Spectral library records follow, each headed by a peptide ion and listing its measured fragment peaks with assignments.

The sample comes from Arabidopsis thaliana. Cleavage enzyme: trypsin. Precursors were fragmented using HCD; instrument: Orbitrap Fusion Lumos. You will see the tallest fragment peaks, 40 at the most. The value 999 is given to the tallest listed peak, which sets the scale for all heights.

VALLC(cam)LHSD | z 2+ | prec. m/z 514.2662
Mz 110.07 Int 87 "immonium H"
Mz 120.08 Int 53
Mz 143.12 Int 313 "a2"
Mz 157.13 Int 72
Mz 159.08 Int 66
Mz 171.11 Int 473 "b2"
Mz 178.24 Int 59
Mz 185.13 Int 77
Mz 199.07 Int 85
Mz 199.11 Int 284
Mz 199.18 Int 170
Mz 215.14 Int 135
Mz 227.10 Int 386
Mz 227.17 Int 90
Mz 239.18 Int 72
Mz 243.13 Int 109
Mz 284.20 Int 206 "b3"
Mz 288.12 Int 310
Mz 300.16 Int 254
Mz 314.13 Int 203
Mz 356.18 Int 62
Mz 358.14 Int 210 "y3"
Mz 373.21 Int 107
Mz 383.19 Int 119
Mz 401.20 Int 512
Mz 429.21 Int 115 "y7++"
Mz 471.22 Int 95 "y4"
Mz 486.29 Int 82
Mz 496.28 Int 95
Mz 506.26 Int 148
Mz 516.29 Int 91
Mz 603.32 Int 418
Mz 631.25 Int 426 "y5"
Mz 637.35 Int 66
Mz 716.40 Int 145
Mz 744.33 Int 472 "y6"
Mz 803.44 Int 999
Mz 857.42 Int 459 "y7"
Mz 928.45 Int 281 "y8"
Mz 932.48 Int 420
Estimated probability: 99%